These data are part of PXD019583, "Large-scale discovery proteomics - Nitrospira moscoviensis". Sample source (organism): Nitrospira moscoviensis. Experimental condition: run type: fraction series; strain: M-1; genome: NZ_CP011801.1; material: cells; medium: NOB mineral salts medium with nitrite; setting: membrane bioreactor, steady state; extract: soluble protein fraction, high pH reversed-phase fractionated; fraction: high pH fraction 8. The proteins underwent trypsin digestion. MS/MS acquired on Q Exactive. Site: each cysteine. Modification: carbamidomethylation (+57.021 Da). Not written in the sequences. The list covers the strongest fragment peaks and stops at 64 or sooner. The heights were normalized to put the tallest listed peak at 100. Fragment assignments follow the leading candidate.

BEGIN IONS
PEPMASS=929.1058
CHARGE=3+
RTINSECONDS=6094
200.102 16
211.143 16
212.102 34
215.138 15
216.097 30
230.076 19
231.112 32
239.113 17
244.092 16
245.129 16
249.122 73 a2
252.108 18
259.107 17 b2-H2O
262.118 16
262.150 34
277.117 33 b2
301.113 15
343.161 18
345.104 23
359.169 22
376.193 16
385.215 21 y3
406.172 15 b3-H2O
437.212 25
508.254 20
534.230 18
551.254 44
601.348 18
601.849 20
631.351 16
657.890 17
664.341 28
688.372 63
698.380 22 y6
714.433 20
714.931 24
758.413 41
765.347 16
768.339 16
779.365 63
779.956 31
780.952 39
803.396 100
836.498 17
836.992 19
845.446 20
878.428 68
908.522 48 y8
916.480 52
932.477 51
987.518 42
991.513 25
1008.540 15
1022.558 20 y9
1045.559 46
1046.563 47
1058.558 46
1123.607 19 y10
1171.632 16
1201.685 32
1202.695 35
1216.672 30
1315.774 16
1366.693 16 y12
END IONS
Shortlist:
- EFFSSSQLSQFMDQTNPLAEITHK (confidence 0.90)
Mods: none
Monoisotopic mass: 2784.3065 Da
Mass error: -3.9 ppm
Matched intensity: 15%
Bond coverage: 7 of 23
Source protein: DNA-directed RNA polymerase subunit beta (rpoB, A0A0K2GAJ6)
Protein positions: 511-534
Species: Nitrospira moscoviensis
Measured neutral mass: 2784.296 Da
Stretches of unproven order: E1-F2, F3-M12, D13-Q14, P17-L18, A19-I21, T22-K24
Further peaks fit a co-eluting peptide: GFGFVEMSSDSEAQAAIAALNGTQLGGR (3+), giving b3 262.118, b5 508.254, y6 631.351, y7 688.372, b7 768.339